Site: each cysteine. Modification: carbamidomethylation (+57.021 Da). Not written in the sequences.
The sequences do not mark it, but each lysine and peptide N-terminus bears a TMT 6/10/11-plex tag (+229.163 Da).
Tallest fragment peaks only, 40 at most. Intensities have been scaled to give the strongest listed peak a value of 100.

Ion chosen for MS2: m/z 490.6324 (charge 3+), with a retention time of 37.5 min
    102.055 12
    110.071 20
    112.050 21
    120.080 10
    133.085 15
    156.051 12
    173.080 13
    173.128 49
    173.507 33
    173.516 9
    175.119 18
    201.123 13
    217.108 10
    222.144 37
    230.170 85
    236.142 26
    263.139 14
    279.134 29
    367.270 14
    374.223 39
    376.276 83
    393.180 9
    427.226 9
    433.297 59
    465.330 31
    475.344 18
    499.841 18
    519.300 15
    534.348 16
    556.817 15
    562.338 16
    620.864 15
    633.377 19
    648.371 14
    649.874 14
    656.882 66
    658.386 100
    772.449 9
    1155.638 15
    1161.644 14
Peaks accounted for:
| m/z | ion |
|---|---|
| 376.276 | y1+ |
| 433.297 | y2+ |
| 562.338 | y3+ |
| 633.377 | y4+ |
| 374.223 | b2+ |
| 519.300 | b8++ |
| 772.449 | y5-NH3+ |
| 102.055 | imm(E) |
| 230.170 | cleaved tag |
Sequences that fit:
#1 GSPPLRAEGK | 0.99
PTMs: only the fixed ones; Chemical formula: C59[13C]8H114N16[15N]2O18; Theoretical neutral mass: 1468.8768 Da; Precursor mass error: -0.9 ppm; Protein: Ganglioside-induced differentiation-associated protein 1 (GDAP1, Q8TB36); Position in protein: 10-19; Measured neutral mass: 1468.875 Da; Order not fixed by the main ion series: G1-S2, P3-R6

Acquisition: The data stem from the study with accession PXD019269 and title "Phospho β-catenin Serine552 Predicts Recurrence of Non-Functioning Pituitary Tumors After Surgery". Source organism: Homo sapiens. Proteins were cut into peptides with trypsin. Instrument used: LTQ Orbitrap. Fragmentation used: HCD.